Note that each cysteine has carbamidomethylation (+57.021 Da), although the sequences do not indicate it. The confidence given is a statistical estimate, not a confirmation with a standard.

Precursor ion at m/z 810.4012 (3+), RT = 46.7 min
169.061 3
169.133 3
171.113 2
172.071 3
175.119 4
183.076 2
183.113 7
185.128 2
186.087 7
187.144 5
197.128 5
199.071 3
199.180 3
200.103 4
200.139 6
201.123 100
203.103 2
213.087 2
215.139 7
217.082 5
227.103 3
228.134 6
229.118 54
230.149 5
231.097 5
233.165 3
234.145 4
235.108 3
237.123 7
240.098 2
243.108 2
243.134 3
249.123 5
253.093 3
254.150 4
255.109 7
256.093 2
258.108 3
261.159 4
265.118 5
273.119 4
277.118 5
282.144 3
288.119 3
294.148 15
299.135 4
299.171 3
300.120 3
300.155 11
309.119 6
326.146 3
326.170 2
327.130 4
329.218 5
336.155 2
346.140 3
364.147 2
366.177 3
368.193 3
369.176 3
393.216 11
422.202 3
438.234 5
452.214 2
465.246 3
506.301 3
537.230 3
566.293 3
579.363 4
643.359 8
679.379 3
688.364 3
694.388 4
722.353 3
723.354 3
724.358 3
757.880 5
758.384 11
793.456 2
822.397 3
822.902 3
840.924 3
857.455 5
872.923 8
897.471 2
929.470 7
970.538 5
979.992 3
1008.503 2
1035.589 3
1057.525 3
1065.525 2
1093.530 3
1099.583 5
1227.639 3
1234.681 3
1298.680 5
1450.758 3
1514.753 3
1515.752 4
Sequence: DLANGTLTESEAQELVDHIVM(ox)K (99%)
Mods: oxidation on M21
Calculated mass: 2428.1792 Da
Mass error: +1.1 ppm
Bond coverage: 18 of 21
Marked peaks: 294.148 [y2+] | 393.216 [y3+] | 506.301 [y4+] | 643.359 [y5+] | 758.384 [y6+] | 857.455 [y7+] | 970.538 [y8+] | 1099.583 [y9+] | 1227.639 [y10+] | 1298.680 [y11+] | 1514.753 [y13+] | 757.880 [y13++] | 822.397 [y14++] | 872.923 [y15++] | 929.470 [y16++] | 979.992 [y17++] | 1008.503 [y18++] | 1065.525 [y19++] | 229.118 [b2+] | 300.155 [b3+] | 230.149 [y2-CH4SO+] | 277.118 [y2-NH3+] | 329.218 [y3-CH4SO+] | 579.363 [y5-CH4SO+] | 694.388 [y6-CH4SO+] | 793.456 [y7-CH4SO+] | 1035.589 [y9-CH4SO+] | 1234.681 [y11-CH4SO+] | 1450.758 [y13-CH4SO+] | 840.924 [y15-CH4SO++] | 897.471 [y16-CH4SO++] | 282.144 [b3-H2O+] | 201.123 [a2+] | 172.071 [int NG] | 185.128 [int LA] | 186.087 [int AN] | 187.144 [int TL-CO] | 197.128 [int TL-H2O] | 199.071 [int ES-H2O] | 200.103 [int AQ] | 203.103 [int TE-CO] | 213.087 [int TE-H2O] | 215.139 [int TL] | 217.082 [int ES] | 231.097 [int TE] | 240.098 [int QE-H2O] | 243.108 [int ANG] | 243.134 [int EL] | 253.093 [int DH] | 255.109 [int NGT-H2O] | 258.108 [int QE] | 273.119 [int NGT] | 288.119 [int SEA] | 299.171 [int LAN] | 366.177 [int DHI] | 465.246 [int LVDH] | 822.902 [y14++ iso1] | 1515.752 [y13+ iso1]

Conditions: Protein cleavage by trypsin. Mass spectrometer: Q Exactive. Fragmentation method: HCD.